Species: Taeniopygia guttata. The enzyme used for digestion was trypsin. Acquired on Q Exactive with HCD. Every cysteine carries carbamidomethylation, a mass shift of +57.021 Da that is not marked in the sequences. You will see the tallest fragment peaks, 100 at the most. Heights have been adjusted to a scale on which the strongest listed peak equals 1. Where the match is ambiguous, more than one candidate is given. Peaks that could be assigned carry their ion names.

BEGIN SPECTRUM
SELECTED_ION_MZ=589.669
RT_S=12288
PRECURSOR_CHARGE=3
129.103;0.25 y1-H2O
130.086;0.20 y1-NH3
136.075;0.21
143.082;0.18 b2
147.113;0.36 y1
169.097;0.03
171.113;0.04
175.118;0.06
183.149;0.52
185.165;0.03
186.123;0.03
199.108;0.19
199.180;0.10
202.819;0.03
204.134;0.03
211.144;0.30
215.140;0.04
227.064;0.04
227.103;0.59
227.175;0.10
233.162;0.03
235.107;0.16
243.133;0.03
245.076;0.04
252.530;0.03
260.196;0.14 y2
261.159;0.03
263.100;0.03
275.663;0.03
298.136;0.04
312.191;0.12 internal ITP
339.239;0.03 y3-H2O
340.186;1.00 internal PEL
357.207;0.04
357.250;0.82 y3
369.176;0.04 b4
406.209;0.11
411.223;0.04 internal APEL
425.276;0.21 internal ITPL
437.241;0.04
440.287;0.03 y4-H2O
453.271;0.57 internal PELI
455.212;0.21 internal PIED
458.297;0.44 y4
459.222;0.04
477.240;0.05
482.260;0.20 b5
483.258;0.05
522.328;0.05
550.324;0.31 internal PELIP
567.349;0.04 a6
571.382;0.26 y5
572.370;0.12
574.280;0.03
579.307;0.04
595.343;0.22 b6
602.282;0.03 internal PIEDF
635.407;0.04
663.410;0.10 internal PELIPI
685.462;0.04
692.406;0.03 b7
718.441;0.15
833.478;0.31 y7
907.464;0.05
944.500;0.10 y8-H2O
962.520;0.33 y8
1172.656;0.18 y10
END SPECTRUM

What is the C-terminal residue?
K, lysine.

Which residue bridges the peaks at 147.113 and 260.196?
Delta = 113.083; match: leucine or isoleucine (L/I) (residue mass 113.084).

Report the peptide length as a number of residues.
Residues: 16.

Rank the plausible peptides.
AAPELIPIEDFITPLK
Probability correct: 0.99

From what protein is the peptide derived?
Large ribosomal subunit protein mL40 (MRPL40, H0ZDX7), residues 74 to 89.